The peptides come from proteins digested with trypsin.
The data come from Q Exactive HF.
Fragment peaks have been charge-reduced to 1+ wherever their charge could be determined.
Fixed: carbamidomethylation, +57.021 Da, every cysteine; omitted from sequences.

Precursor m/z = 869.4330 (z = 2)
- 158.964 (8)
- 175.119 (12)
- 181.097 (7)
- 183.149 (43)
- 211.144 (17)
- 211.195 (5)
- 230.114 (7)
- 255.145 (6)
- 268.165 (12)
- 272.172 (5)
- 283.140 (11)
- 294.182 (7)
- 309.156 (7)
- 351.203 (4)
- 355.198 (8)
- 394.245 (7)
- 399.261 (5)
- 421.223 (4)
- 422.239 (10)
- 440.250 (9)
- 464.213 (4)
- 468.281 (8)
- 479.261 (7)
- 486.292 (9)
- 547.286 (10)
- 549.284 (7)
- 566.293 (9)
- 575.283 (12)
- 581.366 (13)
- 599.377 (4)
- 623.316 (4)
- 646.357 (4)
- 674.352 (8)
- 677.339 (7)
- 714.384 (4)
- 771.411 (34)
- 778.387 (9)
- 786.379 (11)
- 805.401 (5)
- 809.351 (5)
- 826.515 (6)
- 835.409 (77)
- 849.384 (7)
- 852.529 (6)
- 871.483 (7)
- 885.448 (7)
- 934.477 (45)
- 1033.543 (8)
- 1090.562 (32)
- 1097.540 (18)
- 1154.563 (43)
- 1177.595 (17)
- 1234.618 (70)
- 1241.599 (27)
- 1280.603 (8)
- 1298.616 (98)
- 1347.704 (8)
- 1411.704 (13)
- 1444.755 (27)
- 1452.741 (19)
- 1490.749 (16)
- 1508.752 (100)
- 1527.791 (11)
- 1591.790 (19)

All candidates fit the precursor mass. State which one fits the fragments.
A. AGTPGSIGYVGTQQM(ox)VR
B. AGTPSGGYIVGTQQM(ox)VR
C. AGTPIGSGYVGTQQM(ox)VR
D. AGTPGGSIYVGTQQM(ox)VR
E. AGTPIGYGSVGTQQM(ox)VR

C, which is AGTPIGSGYVGTQQM(ox)VR. Matched fragment ions of the b and y series: 13 for A, 11 for B, 16 for C, 12 for D and 14 for E.

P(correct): 0.99
Fragment assignments:
175.12: y1
421.22: y3
549.28: y4
677.34: y5
778.39: y6
835.41: y7
934.48: y8
1097.54: y9
1154.56: y10
1241.60: y11
1298.62: y12
1411.70: y13
1508.75: y14
805.40: y15++
230.11: b3
440.25: b5
771.41: y7-CH4SO
1033.54: y9-CH4SO
1090.56: y10-CH4SO
1177.60: y11-CH4SO
1234.62: y12-CH4SO
1280.60: y12-H2O
1347.70: y13-CH4SO
1444.76: y14-CH4SO
1490.75: y14-H2O
1591.79: y15-H2O
309.16: b4-H2O
422.24: b5-H2O
479.26: b6-H2O
566.29: b7-H2O
623.32: b8-H2O
786.38: b9-H2O
885.45: b10-H2O
183.15: internal-PI-CO
211.14: internal-PI
268.17: internal-PIG
355.20: internal-PIGS
575.28: internal-PIGSGY